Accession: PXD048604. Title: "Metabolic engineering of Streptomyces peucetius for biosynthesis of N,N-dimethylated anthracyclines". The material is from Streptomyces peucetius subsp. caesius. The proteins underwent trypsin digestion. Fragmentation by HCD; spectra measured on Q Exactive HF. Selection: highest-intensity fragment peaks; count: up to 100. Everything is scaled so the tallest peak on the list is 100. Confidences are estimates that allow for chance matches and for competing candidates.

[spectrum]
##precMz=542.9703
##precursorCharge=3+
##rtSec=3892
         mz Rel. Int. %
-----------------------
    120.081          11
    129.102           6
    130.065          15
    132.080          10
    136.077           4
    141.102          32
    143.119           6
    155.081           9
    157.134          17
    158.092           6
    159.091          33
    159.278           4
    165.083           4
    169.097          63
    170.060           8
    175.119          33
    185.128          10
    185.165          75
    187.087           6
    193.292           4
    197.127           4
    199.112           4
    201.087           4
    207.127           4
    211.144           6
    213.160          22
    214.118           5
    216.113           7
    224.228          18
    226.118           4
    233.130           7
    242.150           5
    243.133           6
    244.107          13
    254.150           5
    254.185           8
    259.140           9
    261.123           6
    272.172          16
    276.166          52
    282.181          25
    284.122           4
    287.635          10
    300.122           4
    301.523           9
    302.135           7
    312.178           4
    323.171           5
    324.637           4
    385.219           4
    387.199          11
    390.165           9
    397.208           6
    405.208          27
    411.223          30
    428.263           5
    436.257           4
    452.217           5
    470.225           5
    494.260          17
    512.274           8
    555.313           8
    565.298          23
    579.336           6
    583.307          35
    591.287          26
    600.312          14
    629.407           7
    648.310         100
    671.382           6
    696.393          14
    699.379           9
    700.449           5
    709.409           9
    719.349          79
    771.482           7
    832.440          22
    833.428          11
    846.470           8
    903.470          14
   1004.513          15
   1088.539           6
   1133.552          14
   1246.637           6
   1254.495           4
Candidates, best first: {"LVPAIETALAGWETR": "almost certain, 99%"}
Formula: C74H119N19O22
Bonds covered: 12 of 14
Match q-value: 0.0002
Source protein: GTPase Der (der, A0ABY6I2Y6)
Location: 381-395
Fragment annotation: 648.310 -> y5, 719.349 -> y6, 185.165 -> a2, 169.097 -> internal-PA, 276.166 -> y2, 583.307 -> internal-PAIETA, 159.091 -> immonium W, 175.119 -> y1, 141.102 -> internal-PA-CO, 411.223 -> internal-PAIE, 405.208 -> y3, 591.287 -> y4, 282.181 -> internal-PAI, 832.440 -> y7, 213.160 -> b2, 157.134 -> internal-AI-CO, 1004.513 -> y9, 1133.552 -> y10, 903.470 -> y8, 244.107 -> internal-GW, 387.199 -> y3-H2O, 287.635 -> y4-NH3²⁺, 185.128 -> internal-AI, 259.140 -> y2-NH3, 512.274 -> internal-PAIET, 302.135 -> internal-ETA, 216.113 -> internal-GW-CO, 243.133 -> internal-IE, 1246.637 -> y11, 158.092 -> y1-NH3, 242.150 -> internal-LAG, 284.122 -> internal-ETA-H2O, 197.127 -> internal-VP